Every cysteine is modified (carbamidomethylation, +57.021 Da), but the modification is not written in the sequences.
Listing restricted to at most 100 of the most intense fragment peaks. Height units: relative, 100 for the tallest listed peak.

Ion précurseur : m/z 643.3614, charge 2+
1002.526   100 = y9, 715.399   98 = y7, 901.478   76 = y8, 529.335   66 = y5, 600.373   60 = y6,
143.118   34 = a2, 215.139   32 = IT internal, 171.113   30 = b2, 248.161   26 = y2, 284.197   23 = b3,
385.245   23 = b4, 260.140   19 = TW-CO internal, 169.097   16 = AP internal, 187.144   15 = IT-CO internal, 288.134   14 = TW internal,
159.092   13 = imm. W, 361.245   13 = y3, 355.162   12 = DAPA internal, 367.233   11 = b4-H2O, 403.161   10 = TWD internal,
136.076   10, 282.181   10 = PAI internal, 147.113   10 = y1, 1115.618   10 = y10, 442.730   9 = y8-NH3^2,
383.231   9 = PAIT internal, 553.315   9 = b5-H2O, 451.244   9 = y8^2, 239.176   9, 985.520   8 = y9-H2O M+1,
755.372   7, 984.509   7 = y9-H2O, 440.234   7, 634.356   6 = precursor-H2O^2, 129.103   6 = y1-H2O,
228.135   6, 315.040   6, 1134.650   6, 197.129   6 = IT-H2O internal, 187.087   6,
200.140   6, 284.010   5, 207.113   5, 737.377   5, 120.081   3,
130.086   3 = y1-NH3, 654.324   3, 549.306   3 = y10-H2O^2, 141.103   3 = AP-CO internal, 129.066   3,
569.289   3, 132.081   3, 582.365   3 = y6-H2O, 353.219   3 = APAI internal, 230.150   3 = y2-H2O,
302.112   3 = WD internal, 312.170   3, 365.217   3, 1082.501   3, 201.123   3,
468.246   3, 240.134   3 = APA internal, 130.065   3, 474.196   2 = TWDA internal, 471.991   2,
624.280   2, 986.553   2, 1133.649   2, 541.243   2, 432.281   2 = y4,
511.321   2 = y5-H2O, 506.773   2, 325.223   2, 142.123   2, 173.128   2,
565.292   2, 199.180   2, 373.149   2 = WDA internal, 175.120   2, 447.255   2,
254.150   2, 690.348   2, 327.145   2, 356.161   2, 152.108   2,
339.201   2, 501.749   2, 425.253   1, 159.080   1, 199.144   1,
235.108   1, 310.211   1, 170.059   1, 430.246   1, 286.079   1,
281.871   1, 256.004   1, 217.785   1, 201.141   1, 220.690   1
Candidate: GLITWDAPAITK
ID confidence: very high
PTMs: none; Elemental formula: C60H96N14O17; Precursor error: +0.4 ppm; Matched intensity: 83%; From protein: Neuronal acetylcholine receptor subunit alpha-9 (CHRNA9, Q9UGM1); Observed mass: 1284.708 Da

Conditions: The origin of the sample is Homo sapiens. The fragmentation method was HCD.